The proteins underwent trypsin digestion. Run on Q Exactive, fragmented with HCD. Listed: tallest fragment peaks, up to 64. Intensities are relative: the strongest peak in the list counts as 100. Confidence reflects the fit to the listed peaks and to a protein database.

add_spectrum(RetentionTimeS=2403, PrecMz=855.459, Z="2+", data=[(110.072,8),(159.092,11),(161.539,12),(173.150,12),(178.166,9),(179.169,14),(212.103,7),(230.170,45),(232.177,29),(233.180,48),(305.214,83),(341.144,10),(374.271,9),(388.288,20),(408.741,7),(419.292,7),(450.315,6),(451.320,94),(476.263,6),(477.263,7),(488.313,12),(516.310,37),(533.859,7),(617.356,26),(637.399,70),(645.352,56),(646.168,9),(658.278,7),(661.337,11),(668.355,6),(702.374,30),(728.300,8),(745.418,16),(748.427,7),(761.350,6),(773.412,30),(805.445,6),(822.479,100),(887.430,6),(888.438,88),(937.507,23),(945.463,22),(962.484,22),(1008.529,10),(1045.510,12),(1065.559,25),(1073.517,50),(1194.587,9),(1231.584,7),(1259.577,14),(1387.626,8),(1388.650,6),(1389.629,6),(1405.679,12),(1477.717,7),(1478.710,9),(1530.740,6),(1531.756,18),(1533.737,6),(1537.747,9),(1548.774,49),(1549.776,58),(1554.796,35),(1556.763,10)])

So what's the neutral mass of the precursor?
With 1.00728 as the proton mass, (m/z − 1.00728) × 2 = 1708.903 Da.

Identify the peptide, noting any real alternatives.
[+304.2071]-PNEGADGQWK[+304.2071] - 99%

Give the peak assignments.
822.479 -> y4, 451.320 -> y1, 888.438 -> b6, 305.214 -> cleaved tag, 637.399 -> y2, 645.352 -> b3, 1073.517 -> b8, 516.310 -> b2, 702.374 -> b4, 773.412 -> b5, 617.356 -> a3, 1065.559 -> y7, 937.507 -> y5, 945.463 -> b7, 745.418 -> a5, 488.313 -> a2, 159.092 -> immonium W, 374.271 -> a1, 748.427 -> y3-NH3, 805.445 -> y4-NH3